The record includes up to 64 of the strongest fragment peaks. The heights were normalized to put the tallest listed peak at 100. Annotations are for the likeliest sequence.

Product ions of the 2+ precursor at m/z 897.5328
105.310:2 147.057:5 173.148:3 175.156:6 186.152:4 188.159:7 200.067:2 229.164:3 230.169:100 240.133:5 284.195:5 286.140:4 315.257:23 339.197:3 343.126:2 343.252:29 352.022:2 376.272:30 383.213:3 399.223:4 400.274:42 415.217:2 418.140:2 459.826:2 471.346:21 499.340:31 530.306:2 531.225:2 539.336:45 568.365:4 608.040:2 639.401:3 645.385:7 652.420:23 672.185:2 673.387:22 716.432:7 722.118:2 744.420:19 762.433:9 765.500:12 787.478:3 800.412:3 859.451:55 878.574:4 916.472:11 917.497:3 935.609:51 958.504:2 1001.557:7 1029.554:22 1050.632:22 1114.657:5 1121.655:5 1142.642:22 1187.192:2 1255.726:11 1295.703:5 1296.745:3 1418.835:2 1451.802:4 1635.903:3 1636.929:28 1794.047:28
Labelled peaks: 230.169: tag ion | 859.451: b6 | 935.609: y6 | 539.336: y2 | 400.274: b2 | 499.340: b3 | 376.272: y1 | 343.252: b1 | 1794.047: precursor | 315.257: a1 | 652.420: y3 | 673.387: b4 | 1050.632: y7 | 1142.642: b9 | 1029.554: b8 | 471.346: a3 | 744.420: b5 | 765.500: y4 | 1255.726: b10 | 916.472: b7 | 716.432: a5 | 1001.557: a8 | 1121.655: y8 | 1295.703: y9 | 284.195: internal GLL | 1451.802: y11 | 399.223: internal N(deam)GLL | 286.140: internal N(deam)GL | 878.574: y5
Sequence: (tmt)-LGVC(pam)AN(deam)GLLIYK(tmt) [almost certain]
Modifications: a TMT 6/10/11-plex tag on the N-terminus, propionamide on C4, deamidation on N6 and a TMT 6/10/11-plex tag on K12
Monoisotopic mass: 1793.0527 Da
Mass error: -0.9 ppm
Explained intensity: 83%
Backbone bonds with an ion: 11 of 11
Organism: Mus musculus
Measured neutral mass: 1793.051 Da
Residues whose order the peaks leave open: none

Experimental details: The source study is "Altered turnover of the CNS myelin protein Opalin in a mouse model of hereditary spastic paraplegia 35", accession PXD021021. The analysed material came from Mus musculus. Recorded for this sample: material: brain myelin; mixed conditions: wild type and FA2H knockout at 6, 13 and 17 months. Enzyme: trypsin. Run on LTQ Orbitrap Velos. Fragments with a clear isotope pattern were recalculated as singly charged ions.